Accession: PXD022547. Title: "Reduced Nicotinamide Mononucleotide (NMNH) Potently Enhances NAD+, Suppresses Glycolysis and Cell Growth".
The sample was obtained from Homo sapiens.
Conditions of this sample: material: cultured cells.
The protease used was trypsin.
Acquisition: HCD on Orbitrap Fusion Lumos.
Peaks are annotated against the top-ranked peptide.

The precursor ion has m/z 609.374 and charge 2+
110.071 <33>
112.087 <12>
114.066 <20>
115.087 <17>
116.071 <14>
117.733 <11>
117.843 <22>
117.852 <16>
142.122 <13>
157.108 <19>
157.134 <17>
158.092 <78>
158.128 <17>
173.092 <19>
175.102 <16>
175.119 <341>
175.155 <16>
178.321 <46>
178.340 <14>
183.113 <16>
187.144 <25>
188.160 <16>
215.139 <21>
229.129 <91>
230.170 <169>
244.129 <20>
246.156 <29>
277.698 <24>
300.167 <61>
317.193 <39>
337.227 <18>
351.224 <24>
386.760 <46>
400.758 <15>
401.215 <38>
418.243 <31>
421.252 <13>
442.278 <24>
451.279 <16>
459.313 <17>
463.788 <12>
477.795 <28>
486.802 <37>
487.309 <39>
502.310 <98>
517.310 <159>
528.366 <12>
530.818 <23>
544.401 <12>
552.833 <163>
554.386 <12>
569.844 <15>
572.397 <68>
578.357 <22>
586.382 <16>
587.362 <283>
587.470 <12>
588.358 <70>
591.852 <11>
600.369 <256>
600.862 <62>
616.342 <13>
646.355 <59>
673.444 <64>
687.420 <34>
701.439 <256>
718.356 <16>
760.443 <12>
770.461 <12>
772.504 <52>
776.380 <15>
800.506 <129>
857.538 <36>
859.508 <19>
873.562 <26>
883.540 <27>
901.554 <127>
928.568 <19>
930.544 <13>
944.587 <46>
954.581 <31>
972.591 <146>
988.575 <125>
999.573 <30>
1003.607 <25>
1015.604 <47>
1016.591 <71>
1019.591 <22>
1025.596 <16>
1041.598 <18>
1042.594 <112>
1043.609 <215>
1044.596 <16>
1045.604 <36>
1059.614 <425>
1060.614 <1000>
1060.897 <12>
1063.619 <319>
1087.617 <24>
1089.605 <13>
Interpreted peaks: 175.119 [y1 +R], 246.156 [y2 +A], 317.193 [y3 +A], 418.243 [y4 +T], 517.310 [y5 +V], 646.355 [y6 +E], 1003.607 [y7 +K(tmt)], 502.310 [y7^2], 552.833 [y8^2 +T], 215.139 [b2 +LT], 572.397 [b3 +K(tmt)], 701.439 [b4 +E], 351.224 [b4^2], 800.506 [b5 +V], 400.758 [b5^2], 901.554 [b6 +T], 451.279 [b6^2], 972.591 [b7 +A], 486.802 [b7^2], 157.108 [y1-H2O], 158.092 [y1-NH3], 229.129 [y2-NH3], 300.167 [y3-NH3], 401.215 [y4-NH3], 554.386 [b3-H2O], 883.540 [b6-H2O], 442.278 [b6-H2O^2], 954.581 [b7-H2O], 477.795 [b7-H2O^2], 187.144 [a2], 544.401 [a3], 673.444 [a4], 873.562 [a6], 600.369 [precursor-H2O^2], 600.862 [precursor-NH3^2], 244.129 [internal-TAA], 588.358 [internal-TK(tmt)E], 687.420 [internal-TK(tmt)EV], 112.087 [imm(R-NH3)], 230.170 [intact tag]
Plausible peptides:
#1 LTK(tmt)EVTAAR, probability 99%
Modifications: a TMT 6/10/11-plex tag on K3
Protein match: Pre-mRNA-processing factor 19 (PRPF19, Q9UMS4)
Location: 120-128
Taxon: Homo sapiens
Observed mass: 1216.733 Da
Order not shown by the fragments: none